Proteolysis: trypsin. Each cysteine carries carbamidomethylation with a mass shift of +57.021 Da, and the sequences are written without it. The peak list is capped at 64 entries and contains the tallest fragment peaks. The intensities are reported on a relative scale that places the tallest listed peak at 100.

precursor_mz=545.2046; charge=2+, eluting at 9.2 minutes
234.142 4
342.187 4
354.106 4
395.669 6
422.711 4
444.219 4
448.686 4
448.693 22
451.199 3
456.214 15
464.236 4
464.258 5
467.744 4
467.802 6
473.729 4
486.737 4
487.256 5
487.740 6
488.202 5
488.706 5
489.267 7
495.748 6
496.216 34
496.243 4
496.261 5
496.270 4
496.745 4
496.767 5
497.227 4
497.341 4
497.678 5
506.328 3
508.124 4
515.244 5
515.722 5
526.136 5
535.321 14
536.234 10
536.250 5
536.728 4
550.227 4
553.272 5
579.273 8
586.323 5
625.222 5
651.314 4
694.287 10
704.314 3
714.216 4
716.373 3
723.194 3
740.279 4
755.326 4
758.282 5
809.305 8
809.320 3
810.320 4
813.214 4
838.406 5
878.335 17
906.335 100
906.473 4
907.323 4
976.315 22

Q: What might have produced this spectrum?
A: LS[Phospho]DDDTESK
Reliability: 99%

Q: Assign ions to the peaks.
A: y2+ at 234.142, y4+ at 464.236, precursor-H3PO4++ at 496.216, y5+ at 579.273, y6+ at 694.287, b7-H3PO4+ at 758.282, y7+ at 809.320, y8-H3PO4+ at 878.335, y8+ at 976.315

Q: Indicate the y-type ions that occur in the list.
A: y2, y4, y5, y6, y7 and y8.

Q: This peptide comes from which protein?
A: Myosin-10 (MYH10, P35580), residues 1955 to 1963.

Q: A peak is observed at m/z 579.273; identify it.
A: m/z 579.273 is due to y5+, that is, the last 5 residues (DTESK), charge 1+.